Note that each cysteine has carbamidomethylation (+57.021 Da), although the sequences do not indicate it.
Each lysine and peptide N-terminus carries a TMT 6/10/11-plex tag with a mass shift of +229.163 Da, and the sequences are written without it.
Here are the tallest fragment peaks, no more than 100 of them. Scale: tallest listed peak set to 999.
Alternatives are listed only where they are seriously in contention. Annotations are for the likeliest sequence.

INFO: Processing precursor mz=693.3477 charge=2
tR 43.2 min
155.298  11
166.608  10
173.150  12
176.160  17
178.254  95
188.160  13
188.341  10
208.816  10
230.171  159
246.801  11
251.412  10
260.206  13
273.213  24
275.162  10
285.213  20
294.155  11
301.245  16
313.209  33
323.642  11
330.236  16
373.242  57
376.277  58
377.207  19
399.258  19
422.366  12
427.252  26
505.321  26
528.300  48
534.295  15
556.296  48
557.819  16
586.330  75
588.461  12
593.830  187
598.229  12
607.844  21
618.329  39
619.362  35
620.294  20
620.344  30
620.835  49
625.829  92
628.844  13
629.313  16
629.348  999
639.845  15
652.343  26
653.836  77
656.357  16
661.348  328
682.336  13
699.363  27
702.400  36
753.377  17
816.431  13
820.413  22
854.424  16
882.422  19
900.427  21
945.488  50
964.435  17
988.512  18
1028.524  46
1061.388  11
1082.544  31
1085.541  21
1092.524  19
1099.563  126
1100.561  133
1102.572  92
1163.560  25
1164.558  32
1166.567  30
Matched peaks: y1 +K 376.277 | y2 +E 505.321 | y3 +N 619.362 | b1 +M(ox) 377.207 | b3 +NE 620.294 | y4-CH4SO 702.400 | y6-CH4SO 945.488 | b2-CH4SO 427.252 | b3-CH4SO 556.296 | precursor-CH4SO++ 661.348 | whole tag 230.171
Top hit: M(ox)NEM(ox)NEK
Confidence: probable, 90%
Other candidates: none
PTMs: oxidation on M1 and oxidation on M4; Calculated monoisotopic mass: 1384.6732 Da; Cleavages seen: 5 of 6; Protein match: 2-alkenal reductase (Dhaf_1070, B8FZQ6); Protein positions: 1-7; Protein's organism: Desulfitobacterium hafniense; Precursor neutral mass: 1384.681 Da; Residues whose order the peaks leave open: N2-E3

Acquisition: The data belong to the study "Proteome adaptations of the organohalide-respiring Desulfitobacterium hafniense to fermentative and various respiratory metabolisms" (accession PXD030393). The sample is from Desulfitobacterium hafniense DCB-2. Experimental condition: strain: DCB-2; material: cells; extract: OFF-Gel peptide fraction; fraction: 02. enzyme=trypsin. Mass spectrometer Orbitrap Fusion Lumos, fragmentation HCD.